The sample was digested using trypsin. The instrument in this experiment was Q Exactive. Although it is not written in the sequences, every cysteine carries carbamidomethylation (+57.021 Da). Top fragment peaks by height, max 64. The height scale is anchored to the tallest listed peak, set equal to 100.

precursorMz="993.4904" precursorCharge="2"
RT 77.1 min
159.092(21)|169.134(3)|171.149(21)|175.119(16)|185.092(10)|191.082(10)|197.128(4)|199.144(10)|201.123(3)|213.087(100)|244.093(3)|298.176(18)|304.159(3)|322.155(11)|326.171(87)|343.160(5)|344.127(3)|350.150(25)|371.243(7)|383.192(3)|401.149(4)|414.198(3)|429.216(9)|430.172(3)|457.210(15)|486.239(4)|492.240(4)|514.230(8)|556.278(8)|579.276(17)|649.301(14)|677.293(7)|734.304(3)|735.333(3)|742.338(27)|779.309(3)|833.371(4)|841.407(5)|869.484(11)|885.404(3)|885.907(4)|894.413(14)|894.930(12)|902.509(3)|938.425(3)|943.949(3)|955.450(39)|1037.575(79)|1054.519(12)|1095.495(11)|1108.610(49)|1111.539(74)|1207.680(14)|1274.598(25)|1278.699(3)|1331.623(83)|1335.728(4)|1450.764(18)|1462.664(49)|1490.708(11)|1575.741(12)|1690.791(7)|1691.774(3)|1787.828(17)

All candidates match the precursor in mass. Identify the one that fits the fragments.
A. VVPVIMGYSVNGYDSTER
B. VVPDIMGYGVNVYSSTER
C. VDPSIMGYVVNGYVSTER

Answer: B, VVPDIMGYGVNVYSSTER. b and y ions matched in the spectrum: 8 for A, 19 for B and 4 for C.

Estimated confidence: 0.99
Annotation: internal VP-CO 169.134; a2 171.149; y1 175.119; internal PD-CO 185.092; internal VP 197.128; b2 199.144; internal PD 213.087; y2 304.159; internal PDI 326.171; internal PDIM 457.210; y4 492.240; internal PDIMG 514.230; y10++ 556.278; y5 579.276; internal PDIMGY 677.293; y6 742.338; y7 841.407; y16-H2O++ 885.404; y16-NH3++ 885.907; y16++ 894.413; y8-NH3 938.425; y17++ 943.949; y8 955.450; y9 1054.519; y10 1111.539; y11 1274.598; y12 1331.623; y13 1462.664; y14 1575.741; y15 1690.791; y16 1787.828